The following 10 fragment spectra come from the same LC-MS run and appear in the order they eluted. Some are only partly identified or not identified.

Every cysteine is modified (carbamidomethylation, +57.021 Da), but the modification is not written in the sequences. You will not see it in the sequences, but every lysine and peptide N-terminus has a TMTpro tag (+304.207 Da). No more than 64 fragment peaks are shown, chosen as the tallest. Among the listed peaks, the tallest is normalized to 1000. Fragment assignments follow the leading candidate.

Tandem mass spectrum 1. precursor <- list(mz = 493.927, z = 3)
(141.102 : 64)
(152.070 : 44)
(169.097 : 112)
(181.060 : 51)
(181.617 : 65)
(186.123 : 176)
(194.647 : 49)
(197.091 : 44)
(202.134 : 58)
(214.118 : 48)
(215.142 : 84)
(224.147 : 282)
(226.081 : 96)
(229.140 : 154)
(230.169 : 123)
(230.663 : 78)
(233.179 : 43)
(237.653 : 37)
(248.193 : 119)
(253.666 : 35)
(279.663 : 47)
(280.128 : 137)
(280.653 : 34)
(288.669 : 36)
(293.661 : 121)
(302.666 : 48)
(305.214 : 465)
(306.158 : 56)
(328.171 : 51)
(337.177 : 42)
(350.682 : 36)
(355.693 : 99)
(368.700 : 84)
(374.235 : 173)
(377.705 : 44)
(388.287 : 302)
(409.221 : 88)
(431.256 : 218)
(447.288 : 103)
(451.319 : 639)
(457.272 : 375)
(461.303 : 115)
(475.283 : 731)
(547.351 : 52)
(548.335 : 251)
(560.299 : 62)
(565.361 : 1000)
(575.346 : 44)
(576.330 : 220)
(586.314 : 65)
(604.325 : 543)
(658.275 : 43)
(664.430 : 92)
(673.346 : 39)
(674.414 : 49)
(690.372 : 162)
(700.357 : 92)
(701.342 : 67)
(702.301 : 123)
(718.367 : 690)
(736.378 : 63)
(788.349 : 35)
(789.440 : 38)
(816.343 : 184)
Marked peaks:
451.32 y1+
565.36 y2+
664.43 y3+
702.30 b3+
816.34 b4+
547.35 y2-H2O+
548.34 y2-NH3+
475.28 b2-H3PO4+
604.33 b3-H3PO4+
718.37 b4-H3PO4+
788.35 a4+
186.12 internal NV-CO
214.12 internal NV
305.21 cleaved tag
Proposed sequence: S(ph)TENVNK [0.85] / ST(ph)ENVNK [0.15]
Molecular formula: C47[13C]14H105N12[15N]4O23P | Calculated mass: 1478.7627 Da | Share of listed intensity explained: 52% | Species: Homo sapiens

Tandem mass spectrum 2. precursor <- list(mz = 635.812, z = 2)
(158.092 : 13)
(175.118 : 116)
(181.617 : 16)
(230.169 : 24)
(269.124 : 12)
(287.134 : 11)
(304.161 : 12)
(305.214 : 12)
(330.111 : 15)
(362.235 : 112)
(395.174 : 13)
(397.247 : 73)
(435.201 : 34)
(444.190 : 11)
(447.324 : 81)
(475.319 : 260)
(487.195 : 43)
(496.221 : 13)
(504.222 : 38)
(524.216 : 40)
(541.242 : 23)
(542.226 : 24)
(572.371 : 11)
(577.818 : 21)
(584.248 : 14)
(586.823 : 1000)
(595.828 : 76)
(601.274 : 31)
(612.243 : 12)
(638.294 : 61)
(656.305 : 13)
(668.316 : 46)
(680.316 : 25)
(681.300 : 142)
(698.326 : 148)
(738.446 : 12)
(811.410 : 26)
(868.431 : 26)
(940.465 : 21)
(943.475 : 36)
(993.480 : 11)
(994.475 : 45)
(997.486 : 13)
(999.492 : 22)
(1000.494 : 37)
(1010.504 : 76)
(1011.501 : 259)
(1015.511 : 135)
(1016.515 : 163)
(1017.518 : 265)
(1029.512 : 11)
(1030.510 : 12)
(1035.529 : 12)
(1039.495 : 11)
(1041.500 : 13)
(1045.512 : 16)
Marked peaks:
175.12 y1+
304.16 y2+
435.20 y3+
362.24 b1+
475.32 b2+
572.37 b3+
158.09 y1-NH3+
287.13 y2-NH3+
504.22 y4-H3PO4+
601.27 y5-H3PO4+
698.33 y6-H3PO4+
811.41 y7-H3PO4+
738.45 b5-H3PO4+
447.32 a2+
586.82 precursor-H3PO4++
305.21 cleaved tag
Proposed sequence: GLPPS(ph)MER [0.99]
Molecular formula: C45[13C]7H89N12[15N]2O18PS | Calculated mass: 1269.6113 Da | Share of listed intensity explained: 50% | Species: Homo sapiens

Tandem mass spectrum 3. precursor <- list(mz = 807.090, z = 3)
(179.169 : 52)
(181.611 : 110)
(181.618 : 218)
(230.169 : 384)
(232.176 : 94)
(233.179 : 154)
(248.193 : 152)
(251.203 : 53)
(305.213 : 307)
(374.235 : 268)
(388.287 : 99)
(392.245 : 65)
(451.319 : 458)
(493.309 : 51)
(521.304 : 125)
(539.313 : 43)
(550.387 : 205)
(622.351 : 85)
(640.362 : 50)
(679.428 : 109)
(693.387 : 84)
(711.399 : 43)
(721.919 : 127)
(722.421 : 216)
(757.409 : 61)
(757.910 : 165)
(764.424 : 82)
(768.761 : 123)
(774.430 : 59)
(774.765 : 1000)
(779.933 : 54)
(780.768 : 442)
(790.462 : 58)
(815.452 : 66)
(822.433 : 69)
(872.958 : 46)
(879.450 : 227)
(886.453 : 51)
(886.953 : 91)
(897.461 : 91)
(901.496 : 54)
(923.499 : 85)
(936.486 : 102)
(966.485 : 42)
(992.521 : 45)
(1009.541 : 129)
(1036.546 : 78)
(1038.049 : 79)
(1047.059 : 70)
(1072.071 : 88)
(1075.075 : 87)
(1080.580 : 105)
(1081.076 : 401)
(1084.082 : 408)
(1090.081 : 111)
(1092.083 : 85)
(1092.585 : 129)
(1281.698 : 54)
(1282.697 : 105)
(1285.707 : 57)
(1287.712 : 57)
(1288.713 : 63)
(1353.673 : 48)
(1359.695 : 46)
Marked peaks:
451.32 y1+
550.39 y2+
679.43 y3+
923.50 y5+
721.92 y7++
392.25 b1+
539.31 b2+
790.46 y4-H2O+
521.30 b2-H2O+
622.35 b3-H3PO4+
693.39 b4-H3PO4+
764.42 b5-H3PO4+
879.45 b6-H3PO4+
966.49 b7-H3PO4+
757.41 b9-H3PO4++
886.45 b11-H3PO4++
774.43 precursor-H3PO4+++
305.21 cleaved tag
722.42 y7++ M+1
886.95 b11-H3PO4++ M+1
Proposed sequence: SFT(ph)AADSKDEEVK [0.60] / SFTAADS(ph)KDEEVK [0.35]
Species: Homo sapiens

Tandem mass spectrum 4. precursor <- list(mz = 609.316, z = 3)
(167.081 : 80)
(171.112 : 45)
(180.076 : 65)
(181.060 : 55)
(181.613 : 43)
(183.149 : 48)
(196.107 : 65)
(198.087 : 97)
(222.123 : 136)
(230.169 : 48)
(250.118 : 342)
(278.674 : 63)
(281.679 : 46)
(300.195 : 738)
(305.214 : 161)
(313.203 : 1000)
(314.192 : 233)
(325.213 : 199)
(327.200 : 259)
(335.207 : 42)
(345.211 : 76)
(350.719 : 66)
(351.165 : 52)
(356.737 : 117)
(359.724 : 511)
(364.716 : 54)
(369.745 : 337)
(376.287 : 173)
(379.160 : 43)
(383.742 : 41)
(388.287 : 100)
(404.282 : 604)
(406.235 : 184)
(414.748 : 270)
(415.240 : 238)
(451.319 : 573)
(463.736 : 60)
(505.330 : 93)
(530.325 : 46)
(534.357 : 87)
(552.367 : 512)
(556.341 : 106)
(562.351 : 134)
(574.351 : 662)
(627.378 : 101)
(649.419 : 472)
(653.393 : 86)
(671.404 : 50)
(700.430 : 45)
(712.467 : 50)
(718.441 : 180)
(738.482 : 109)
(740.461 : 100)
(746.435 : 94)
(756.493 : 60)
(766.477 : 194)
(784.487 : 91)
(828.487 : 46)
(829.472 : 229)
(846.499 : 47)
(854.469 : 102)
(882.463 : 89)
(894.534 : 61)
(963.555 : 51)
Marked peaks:
451.32 y1+
552.37 y2+
649.42 y3+
325.21 y3++
404.28 b1+
505.33 b2+
882.46 b5+
534.36 y2-H2O+
718.44 y4-H3PO4+
359.72 y4-H3PO4++
846.50 y5-H3PO4+
463.74 y5-H2O++
574.35 b3-H3PO4+
671.40 b4-H3PO4+
784.49 b5-H3PO4+
376.29 a1+
854.47 a5+
305.21 cleaved tag
Proposed sequence: VTS(ph)PLQS(ph)PTK [0.99]
Molecular formula: C62[13C]14H132N14[15N]4O28P2 | Calculated mass: 1824.9285 Da | Share of listed intensity explained: 42% | Species: Homo sapiens

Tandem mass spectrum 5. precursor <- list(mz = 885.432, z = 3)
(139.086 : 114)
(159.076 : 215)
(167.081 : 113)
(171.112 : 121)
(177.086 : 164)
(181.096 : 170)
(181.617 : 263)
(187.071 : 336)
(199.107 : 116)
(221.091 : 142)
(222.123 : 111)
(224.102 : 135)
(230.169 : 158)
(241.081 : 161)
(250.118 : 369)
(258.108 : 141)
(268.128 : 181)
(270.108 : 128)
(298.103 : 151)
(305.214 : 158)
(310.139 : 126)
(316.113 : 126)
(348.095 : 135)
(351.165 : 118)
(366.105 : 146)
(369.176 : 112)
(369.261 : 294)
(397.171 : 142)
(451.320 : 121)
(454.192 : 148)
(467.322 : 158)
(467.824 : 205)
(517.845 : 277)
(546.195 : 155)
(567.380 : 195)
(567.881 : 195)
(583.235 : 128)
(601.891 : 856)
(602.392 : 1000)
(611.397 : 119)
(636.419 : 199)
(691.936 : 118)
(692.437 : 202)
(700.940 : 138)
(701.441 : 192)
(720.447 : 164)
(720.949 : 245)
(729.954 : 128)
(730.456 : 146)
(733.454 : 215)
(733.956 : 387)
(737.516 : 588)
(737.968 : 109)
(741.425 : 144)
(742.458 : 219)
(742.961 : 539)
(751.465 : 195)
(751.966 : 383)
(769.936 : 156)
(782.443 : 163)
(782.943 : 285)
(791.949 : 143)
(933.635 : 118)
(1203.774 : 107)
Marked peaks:
177.09 y2+
737.52 b1+
369.26 b1++
933.64 b3+
467.32 b3++
517.85 b4++
567.38 b5++
159.08 y2-H2O+
601.89 b6-H3PO4++
700.94 b8-H3PO4++
751.47 b9-H3PO4++
258.11 internal GEA
298.10 internal EGE-H2O
316.11 internal EGE
348.10 internal S(ph)PT-H2O
366.11 internal S(ph)PT
305.21 cleaved tag
567.88 b5++ M+1
602.39 b6-H3PO4++ M+1
701.44 b8-H3PO4++ M+1
Proposed sequence: KPVTVS(ph)PTTPTS(ph)PTEGEAS [0.60] / KPVTVS(ph)PTTPTSPT(ph)EGEAS [0.15] / KPVTVS(ph)PTTPT(ph)SPTEGEAS [0.10]
Species: Homo sapiens

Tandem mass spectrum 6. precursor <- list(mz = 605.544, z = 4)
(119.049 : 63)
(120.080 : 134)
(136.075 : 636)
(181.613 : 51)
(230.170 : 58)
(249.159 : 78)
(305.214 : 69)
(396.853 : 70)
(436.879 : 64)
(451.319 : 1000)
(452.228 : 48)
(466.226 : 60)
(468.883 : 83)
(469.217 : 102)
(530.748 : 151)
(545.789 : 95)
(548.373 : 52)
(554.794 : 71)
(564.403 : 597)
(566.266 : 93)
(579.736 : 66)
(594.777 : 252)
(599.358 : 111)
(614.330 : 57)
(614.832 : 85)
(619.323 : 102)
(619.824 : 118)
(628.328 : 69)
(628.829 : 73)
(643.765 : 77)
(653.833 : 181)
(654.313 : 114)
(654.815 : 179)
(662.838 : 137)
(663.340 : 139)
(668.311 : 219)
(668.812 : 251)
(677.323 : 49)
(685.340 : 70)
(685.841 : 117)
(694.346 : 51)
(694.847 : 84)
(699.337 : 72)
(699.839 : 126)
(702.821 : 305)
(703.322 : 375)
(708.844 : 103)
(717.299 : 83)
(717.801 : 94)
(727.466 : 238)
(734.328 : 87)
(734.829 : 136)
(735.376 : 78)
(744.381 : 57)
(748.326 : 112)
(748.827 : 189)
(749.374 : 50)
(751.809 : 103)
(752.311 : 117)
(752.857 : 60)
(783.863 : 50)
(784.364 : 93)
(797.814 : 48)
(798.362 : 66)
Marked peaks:
451.32 y1+
564.40 y2+
727.47 y3+
579.74 b6++
643.77 b8++
717.30 b9++
466.23 b5-H3PO4++
530.75 b6-H3PO4++
566.27 b7-H3PO4++
594.78 b8-H3PO4++
668.31 b9-H3PO4++
748.33 b10-H3PO4++
120.08 F immonium
136.08 Y immonium
305.21 cleaved tag
668.81 b9-H3PO4++ M+1
717.80 b9++ M+1
748.83 b10-H3PO4++ M+1
Proposed sequence: S(ph)RS(ph)PHEAGFCVYLK [0.99]
Molecular formula: C89[13C]14H163N23[15N]4O33P2S | Calculated mass: 2418.1454 Da | Share of listed intensity explained: 49% | Species: Homo sapiens

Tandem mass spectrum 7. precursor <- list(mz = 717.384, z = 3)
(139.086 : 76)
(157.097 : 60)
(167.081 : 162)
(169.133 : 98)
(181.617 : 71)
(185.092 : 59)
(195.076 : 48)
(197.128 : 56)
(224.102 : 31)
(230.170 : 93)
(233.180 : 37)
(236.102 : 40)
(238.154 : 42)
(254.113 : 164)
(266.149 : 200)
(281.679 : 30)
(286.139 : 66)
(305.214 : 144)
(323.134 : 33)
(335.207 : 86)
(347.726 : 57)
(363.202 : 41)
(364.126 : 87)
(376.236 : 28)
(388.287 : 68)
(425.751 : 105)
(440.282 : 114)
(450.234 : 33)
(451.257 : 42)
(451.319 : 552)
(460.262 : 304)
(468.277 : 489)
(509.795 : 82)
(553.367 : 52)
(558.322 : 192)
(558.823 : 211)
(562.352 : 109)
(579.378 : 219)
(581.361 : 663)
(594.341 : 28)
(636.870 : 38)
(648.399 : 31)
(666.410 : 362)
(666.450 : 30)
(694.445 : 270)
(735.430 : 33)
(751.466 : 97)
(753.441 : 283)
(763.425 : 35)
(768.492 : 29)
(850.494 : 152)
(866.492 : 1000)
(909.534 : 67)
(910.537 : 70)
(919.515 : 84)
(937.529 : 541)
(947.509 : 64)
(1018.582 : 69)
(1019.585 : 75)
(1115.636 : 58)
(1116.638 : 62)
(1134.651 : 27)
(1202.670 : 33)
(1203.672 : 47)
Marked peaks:
451.32 y1+
579.38 y2+
666.41 y3+
753.44 y4+
850.49 y5+
425.75 y5++
468.28 b1+
581.36 b2+
694.45 b3+
751.47 b4+
866.49 b5+
937.53 b6+
562.35 y2-NH3+
281.68 y2-NH3++
648.40 y3-H2O+
735.43 y4-H2O+
460.26 y6-H3PO4++
1018.58 y7-H3PO4+
509.80 y7-H3PO4++
558.32 y8-H3PO4++
919.52 b6-H2O+
1115.64 b8-H2O+
1202.67 b9-H3PO4+
440.28 a1+
553.37 a2+
666.45 a3+
909.53 a6+
157.10 internal PS-CO
167.08 internal PS-H2O
169.13 internal PV-CO
185.09 internal PS
197.13 internal PV
286.14 internal LGD
364.13 internal PVS(ph)
305.21 cleaved tag
558.82 y8-H3PO4++ M+1
910.54 a6+ M+1
1019.59 y7-H3PO4+ M+1
1116.64 b8-H2O+ M+1
1203.67 b9-H3PO4+ M+1
Proposed sequence: YLLGDAPVS(ph)PSSQK [0.99]
Molecular formula: C81[13C]14H155N18[15N]4O31P | Calculated mass: 2149.1317 Da | Share of listed intensity explained: 84% | Species: Homo sapiens

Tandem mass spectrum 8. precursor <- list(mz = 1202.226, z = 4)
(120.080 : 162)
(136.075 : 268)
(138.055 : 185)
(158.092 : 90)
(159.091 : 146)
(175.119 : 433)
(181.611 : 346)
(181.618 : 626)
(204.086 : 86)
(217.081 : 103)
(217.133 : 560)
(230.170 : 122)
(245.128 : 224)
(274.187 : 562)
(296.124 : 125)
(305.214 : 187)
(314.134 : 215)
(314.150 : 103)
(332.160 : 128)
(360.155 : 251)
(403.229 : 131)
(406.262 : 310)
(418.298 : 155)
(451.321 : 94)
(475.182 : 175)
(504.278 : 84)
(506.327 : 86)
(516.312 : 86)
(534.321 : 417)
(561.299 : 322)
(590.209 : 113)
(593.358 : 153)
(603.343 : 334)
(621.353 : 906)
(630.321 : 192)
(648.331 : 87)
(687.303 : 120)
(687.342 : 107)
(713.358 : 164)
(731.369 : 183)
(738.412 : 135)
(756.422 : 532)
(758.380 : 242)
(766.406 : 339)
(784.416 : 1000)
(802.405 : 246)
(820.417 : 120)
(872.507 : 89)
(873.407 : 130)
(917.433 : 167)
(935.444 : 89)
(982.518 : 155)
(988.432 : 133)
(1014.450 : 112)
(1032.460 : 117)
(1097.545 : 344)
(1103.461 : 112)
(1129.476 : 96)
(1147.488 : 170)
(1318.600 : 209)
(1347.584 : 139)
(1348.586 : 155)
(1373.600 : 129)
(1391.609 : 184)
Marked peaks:
175.12 y1+
274.19 y2+
403.23 y3+
504.28 y4+
561.30 y5+
406.26 b1+
534.32 b2+
621.35 b3+
784.42 b4+
982.52 b6+
1097.55 b7+
158.09 y1-NH3+
630.32 y6-H3PO4+
731.37 y7-H3PO4+
802.41 y8-H3PO4+
917.43 y9-H3PO4+
1032.46 y10-H3PO4+
1147.49 y11-H3PO4+
1391.61 y13-H3PO4+
516.31 b2-H2O+
603.34 b3-H2O+
766.41 b4-H2O+
506.33 a2+
593.36 a3+
756.42 a4+
217.08 internal TD
217.13 internal PF-CO
245.13 internal PF
296.12 internal PTD-H2O
314.13 internal PTD
314.15 internal PFS-H2O
332.16 internal PFS
360.16 internal PFD
475.18 internal PFDD
590.21 internal PFDDD
120.08 F immonium
136.08 Y immonium
159.09 W immonium
305.21 cleaved tag
Proposed sequence: TQSYPTDWS(ph)DDESNNPFSSTDANGDSNPFDDDATS(ph)GTEVR [0.15] / TQSYPTDWS(ph)DDESNNPFSSTDANGDSNPFDDDAT(ph)SGTEVR [0.15] / TQSYPTDWSDDESNNPFSSTDANGDS(ph)NPFDDDATS(ph)GTEVR [0.10] / TQSYPTDWSDDESNNPFSSTDANGDS(ph)NPFDDDAT(ph)SGTEVR [0.10]

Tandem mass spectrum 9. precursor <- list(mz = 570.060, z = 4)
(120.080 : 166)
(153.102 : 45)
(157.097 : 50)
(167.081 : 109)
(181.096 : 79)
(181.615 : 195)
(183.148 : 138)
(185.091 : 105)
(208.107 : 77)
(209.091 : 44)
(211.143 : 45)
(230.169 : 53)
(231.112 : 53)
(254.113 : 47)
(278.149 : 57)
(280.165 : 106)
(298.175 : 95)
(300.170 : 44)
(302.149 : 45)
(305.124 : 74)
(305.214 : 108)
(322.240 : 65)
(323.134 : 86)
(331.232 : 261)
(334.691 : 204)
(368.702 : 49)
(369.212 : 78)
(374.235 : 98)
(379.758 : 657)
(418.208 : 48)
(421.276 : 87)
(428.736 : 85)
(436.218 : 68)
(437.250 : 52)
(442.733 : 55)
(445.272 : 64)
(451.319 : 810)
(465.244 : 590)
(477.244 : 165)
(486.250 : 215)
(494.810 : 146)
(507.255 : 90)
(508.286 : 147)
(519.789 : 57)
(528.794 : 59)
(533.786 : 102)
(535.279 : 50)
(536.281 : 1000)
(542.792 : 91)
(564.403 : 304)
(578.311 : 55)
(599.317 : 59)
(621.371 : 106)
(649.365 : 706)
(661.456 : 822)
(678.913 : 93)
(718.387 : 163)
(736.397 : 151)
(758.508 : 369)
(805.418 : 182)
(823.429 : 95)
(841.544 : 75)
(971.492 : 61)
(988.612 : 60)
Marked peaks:
451.32 y1+
564.40 y2+
661.46 y3+
331.23 y3++
758.51 y4+
379.76 y4++
465.24 b1+
536.28 b2+
649.37 b3+
736.40 b4+
823.43 b5+
841.54 y5-H3PO4+
421.28 y5-H3PO4++
988.61 y6-H3PO4+
494.81 y6-H3PO4++
678.91 y10-H3PO4++
718.39 b4-H2O+
805.42 b5-H2O+
437.25 a1+
508.29 a2+
621.37 a3+
157.10 internal SP-CO
167.08 internal SP-H2O
183.15 internal PI-CO
185.09 internal SP
211.14 internal PI
280.17 internal PSL-H2O
298.18 internal PSL
369.21 internal PSLA
120.08 F immonium
305.21 cleaved tag
Proposed sequence: CALSSPSLAFT(ph)PPIK [0.98]
Molecular formula: C88[13C]14H168N19[15N]4O30PS | Calculated mass: 2276.2137 Da | Share of listed intensity explained: 75% | Species: Homo sapiens

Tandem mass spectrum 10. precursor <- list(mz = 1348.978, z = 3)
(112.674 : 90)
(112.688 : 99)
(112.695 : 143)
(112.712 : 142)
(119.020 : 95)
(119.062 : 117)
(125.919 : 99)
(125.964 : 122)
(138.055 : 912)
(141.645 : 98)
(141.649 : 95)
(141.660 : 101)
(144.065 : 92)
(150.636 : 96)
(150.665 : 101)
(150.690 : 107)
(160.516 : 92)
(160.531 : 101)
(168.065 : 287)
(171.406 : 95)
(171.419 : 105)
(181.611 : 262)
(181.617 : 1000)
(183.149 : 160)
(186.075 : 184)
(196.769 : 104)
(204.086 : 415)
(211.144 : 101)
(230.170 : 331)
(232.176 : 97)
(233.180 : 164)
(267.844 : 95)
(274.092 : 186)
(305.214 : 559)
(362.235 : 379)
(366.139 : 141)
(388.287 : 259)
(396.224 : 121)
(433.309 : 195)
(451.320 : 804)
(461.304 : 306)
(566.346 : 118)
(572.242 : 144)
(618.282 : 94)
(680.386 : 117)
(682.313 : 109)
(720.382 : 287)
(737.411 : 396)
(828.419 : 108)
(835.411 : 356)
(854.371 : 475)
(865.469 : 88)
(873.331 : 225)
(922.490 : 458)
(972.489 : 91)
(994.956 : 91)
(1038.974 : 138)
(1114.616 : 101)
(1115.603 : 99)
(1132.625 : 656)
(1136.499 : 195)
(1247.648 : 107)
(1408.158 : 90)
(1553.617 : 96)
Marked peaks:
451.32 y1+
566.35 y2+
680.39 y3+
737.41 y4+
865.47 y5+
922.49 y6+
1132.63 y8+
1247.65 y9+
362.24 b1+
461.30 b2+
720.38 b5+
835.41 b6+
1136.50 b9+
854.37 b14++
994.96 b17++
1114.62 y8-H2O+
1115.60 y8-NH3+
1408.16 b25-H3PO4++
433.31 a2+
396.22 internal PLGQ
305.21 cleaved tag
Proposed sequence: GVGSDDGEDENRGDIPASISLS(ph)EIDPLGQGNDK [0.35] / GVGSDDGEDENRGDIPASIS(ph)LSEIDPLGQGNDK [0.35] / GVGSDDGEDENRGDIPAS(ph)ISLSEIDPLGQGNDK [0.20]
Species: Homo sapiens

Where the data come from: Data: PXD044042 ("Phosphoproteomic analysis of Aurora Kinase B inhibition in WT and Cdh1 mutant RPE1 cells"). The sample was taken from Homo sapiens. The study asks how inhibition of Aurora kinase B with barasertib changes protein phosphorylation in wild-type and Cdh1 mutant RPE1 cells. Conditions were multiplexed with TMT16 labelling, and phosphopeptides were enriched and analysed; both runs hold the pooled labelled mix. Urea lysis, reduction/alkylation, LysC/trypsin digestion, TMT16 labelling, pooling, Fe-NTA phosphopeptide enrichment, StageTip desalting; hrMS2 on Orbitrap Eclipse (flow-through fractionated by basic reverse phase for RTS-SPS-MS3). Recorded for this sample: strain: RPE1; material: cells; tmt mix: wild type and Cdh1 mutant, barasertib and untreated. Cleavage enzyme: trypsin. Precursors were fragmented using HCD; instrument: Orbitrap Eclipse.